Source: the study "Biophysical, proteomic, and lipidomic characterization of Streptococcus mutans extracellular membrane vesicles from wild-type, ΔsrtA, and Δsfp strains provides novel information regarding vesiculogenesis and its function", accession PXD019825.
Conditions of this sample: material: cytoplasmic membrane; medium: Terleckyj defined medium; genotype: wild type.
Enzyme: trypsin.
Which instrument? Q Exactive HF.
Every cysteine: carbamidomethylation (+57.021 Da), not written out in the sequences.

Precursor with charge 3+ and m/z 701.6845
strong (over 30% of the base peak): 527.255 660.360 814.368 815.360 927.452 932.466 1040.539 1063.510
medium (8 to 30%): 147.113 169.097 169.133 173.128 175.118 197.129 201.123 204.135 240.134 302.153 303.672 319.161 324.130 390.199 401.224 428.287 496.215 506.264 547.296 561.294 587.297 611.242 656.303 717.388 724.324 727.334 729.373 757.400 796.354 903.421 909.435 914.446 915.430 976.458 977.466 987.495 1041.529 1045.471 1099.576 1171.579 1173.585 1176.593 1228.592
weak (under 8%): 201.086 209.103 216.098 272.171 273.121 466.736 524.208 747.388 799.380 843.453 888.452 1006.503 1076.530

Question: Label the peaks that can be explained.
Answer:
m/z 147.113: y1 +K
m/z 204.135: y2 +G
m/z 319.161: y3 +D
m/z 390.199: y4 +A
m/z 527.255: y5 +H
m/z 656.303: y6 +E
m/z 727.334: y7 +A
m/z 814.368: y8 +S
m/z 927.452: y9 +L
m/z 1040.539: y10 +I
m/z 1171.579: y11 +M
m/z 1228.592: y12 +G
m/z 561.294: b5
m/z 660.360: b6 +V
m/z 747.388: b7 +S
m/z 932.466: b9 +QG
m/z 466.736: b9^2+
m/z 1063.510: b10 +M
m/z 1176.593: b11 +I
m/z 796.354: y8-H2O
m/z 909.435: y9-H2O
m/z 729.373: b7-H2O
m/z 173.128: int. LS-CO
m/z 201.086: int. AE
m/z 201.123: int. LS
m/z 209.103: int. HA
m/z 216.098: int. SQ
m/z 273.121: int. SQG
m/z 302.153: int. MGL
m/z 324.130: int. HAD
m/z 401.224: int. MGLV

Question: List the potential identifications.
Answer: KMMGLVSQGMILSAEHADGK
Confidence: 0.99

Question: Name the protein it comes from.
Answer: Methionine--tRNA ligase (metG, A0AAX1K2M5), residues 633 to 652.

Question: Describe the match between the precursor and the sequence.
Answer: A theoretical m/z of 701.6847 puts the error at -0.3 ppm.

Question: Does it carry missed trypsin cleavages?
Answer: Yes, 1: after K1.

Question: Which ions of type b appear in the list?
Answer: b5, b6, b7, b9, b10 and b11.